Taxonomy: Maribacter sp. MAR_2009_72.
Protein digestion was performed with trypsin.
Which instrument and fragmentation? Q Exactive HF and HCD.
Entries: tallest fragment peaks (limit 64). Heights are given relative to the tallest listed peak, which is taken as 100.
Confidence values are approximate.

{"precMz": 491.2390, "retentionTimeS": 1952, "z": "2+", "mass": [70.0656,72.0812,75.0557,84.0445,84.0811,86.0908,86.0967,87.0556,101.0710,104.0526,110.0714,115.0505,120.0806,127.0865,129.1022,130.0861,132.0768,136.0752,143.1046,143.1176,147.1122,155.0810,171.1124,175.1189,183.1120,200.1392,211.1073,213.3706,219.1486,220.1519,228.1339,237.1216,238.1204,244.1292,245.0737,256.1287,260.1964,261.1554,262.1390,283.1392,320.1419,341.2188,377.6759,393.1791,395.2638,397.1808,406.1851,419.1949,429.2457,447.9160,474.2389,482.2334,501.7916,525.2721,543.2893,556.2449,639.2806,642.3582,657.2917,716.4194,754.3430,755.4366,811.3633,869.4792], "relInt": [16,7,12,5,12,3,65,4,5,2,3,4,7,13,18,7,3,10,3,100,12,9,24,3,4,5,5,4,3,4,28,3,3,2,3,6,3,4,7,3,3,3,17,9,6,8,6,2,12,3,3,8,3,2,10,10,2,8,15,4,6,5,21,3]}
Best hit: GIGPTYMDK [near certain, 99%]
Elemental formula: C43H68N10O14S | Calculated mass: 980.4637 Da | Mass error: -0.3 ppm | Bonds covered: 7 of 8 | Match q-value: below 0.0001 | Stretches of unproven order: G1-I2
Interpreted peaks: 147.1122 -> y1, 262.1390 -> y2, 393.1791 -> y3, 556.2449 -> y4, 657.2917 -> y5, 754.3430 -> y6, 377.6759 -> y6^2+, 811.3633 -> y7, 406.1851 -> y7^2+, 171.1124 -> b2, 228.1339 -> b3, 129.1022 -> y1-H2O, 130.0861 -> y1-NH3, 244.1292 -> y2-H2O, 639.2806 -> y5-H2O, 320.1419 -> y5-H2O^2+, 397.1808 -> y7-H2O^2+, 143.1176 -> a2, 200.1392 -> a3, 482.2334 -> parent-H2O^2+, 127.0865 -> internal-GP-CO, 155.0810 -> internal-GP, 238.1204 -> internal-GPT-H2O, 256.1287 -> internal-GPT, 419.1949 -> internal-GPTY, 70.0656 -> Imm-P, 84.0811 -> Imm-K-NH3, 86.0967 -> Imm-L/I, 104.0526 -> Imm-M, 136.0752 -> Imm-Y
Probably co-isolated: INLVNPANK (2+, m/z 491.79): 261.1554 -> y2, 341.2188 -> b3, 429.2457 -> y4, 543.2893 -> y5, 642.3582 -> y6, 755.4366 -> y7, 869.4792 -> y8